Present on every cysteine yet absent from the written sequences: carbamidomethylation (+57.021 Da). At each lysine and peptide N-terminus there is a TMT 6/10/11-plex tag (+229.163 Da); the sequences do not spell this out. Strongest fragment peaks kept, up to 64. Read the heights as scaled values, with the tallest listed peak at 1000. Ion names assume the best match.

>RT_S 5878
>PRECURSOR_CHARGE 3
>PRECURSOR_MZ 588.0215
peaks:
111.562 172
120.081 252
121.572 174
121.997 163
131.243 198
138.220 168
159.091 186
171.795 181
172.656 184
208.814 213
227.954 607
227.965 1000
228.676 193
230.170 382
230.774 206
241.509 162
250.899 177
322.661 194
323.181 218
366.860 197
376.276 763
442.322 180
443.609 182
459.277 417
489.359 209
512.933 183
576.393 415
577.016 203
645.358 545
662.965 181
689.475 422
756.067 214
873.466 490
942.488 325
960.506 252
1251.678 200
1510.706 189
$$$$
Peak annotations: 376.28 y1, 489.36 y2, 576.39 y3, 689.48 y4, 459.28 b2, 645.36 b3, 873.47 b5, 960.51 b6, 942.49 b6-H2O, 159.09 immonium W, 230.17 cleaved tag
Top candidate: TQWIDSILSLK
Est. probability: 0.99
Precursor mass error: -0.9 ppm | From protein: Rho GTPase activating protein at 1A, isoform E (RhoGAP1A, X2JC00) | Location: 1020-1030 | Residues the ladder does not order: T1-Q2, I4-D5

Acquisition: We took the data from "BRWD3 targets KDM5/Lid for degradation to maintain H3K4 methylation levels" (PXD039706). Source species: Drosophila melanogaster. Conditions of this sample: material: embryos; time: 18-24 h after egg laying; extract: anti-HA immunoprecipitation; mixed conditions: BRWD3-HA IP and Oregon-R control IP, 3 replicates each. The protease used was trypsin. Fragmentation: HCD; instrument: Orbitrap Fusion.